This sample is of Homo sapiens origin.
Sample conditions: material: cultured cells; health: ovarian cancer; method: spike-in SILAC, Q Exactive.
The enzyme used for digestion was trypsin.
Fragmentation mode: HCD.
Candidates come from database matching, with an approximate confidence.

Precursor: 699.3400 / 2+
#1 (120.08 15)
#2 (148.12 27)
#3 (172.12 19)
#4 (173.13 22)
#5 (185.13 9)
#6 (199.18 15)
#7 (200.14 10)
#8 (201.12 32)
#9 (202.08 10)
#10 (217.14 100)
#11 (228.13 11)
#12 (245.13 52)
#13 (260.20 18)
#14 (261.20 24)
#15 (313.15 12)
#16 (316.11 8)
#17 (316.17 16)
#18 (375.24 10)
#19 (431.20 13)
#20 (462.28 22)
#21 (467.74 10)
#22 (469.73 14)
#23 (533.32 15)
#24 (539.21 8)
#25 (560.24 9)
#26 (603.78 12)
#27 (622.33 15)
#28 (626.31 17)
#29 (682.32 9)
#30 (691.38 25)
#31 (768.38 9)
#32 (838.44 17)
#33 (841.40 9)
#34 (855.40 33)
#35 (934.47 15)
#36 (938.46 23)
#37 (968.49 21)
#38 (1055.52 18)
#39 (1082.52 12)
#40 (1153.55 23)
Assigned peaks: 217.14 [a2]; 245.13 [b2]; 1153.55 [y11]; 260.20 [y2]; 838.44 [y8]; 316.17 [b3]; 120.08 [imm. F]; 431.20 [b4]; 560.24 [b5]; 316.11 [int. ADE]
First choice: MLADEFGTASN(deam)IK (0.90)
Modified residues: deamidation on N11; Molecular formula: C60H96N14O22S; Calculated monoisotopic mass: 1396.6544 Da; Intensity explained: 36%